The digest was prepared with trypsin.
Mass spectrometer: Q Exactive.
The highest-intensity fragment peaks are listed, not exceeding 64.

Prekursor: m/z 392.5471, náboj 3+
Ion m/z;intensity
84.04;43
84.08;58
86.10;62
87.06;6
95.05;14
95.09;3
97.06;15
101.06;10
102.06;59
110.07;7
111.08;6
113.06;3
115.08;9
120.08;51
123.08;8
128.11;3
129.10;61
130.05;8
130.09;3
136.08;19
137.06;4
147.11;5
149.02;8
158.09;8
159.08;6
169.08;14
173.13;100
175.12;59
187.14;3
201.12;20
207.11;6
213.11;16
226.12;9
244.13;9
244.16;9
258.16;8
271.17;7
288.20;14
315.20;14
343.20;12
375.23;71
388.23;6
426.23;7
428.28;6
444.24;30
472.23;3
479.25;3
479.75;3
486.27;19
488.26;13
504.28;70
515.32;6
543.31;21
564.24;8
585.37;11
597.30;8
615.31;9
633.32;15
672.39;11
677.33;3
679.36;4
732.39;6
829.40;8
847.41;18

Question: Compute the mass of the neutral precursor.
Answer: First m/z − 1.00728, then × 3: 1174.619 Da.

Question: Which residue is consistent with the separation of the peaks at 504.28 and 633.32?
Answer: The residue mass of glutamate (E) is 129.04, which matches the gap of 129.04.

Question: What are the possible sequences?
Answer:
1) SLKDVEESIR (prob. 99%)

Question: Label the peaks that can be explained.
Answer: 173.13 = a2; 375.23 = y3; 504.28 = y4; 86.10 = immonium L/I; 175.12 = y1; 102.06 = immonium E; 84.08 = immonium K-NH3; 84.04 = immonium E-H2O; 444.24 = b4; 543.31 = b5; 201.12 = b2; 486.27 = y4-H2O; 847.41 = y7; 633.32 = y5; 288.20 = y2; 488.26 = y8(2+); 343.20 = internal KDV; 244.13 = y4-NH3(2+); 615.31 = y5-H2O; 158.09 = y1-NH3; 829.40 = y7-H2O; 426.23 = b4-H2O; 271.17 = y2-NH3; 732.39 = y6; 515.32 = a5; 479.75 = y8-NH3(2+); 479.25 = y8-H2O(2+)

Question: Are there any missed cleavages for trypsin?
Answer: 1 missed, following K3.

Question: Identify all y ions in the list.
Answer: y1, y2, y3, y4, y5, y6, y7 and y8.

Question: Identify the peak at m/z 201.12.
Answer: The ion b2 accounts for m/z 201.12: the first 2 residues (SL), charge 1+.

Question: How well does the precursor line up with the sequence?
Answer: m/z calculated: 392.5471. Resulting error: +0.1 ppm.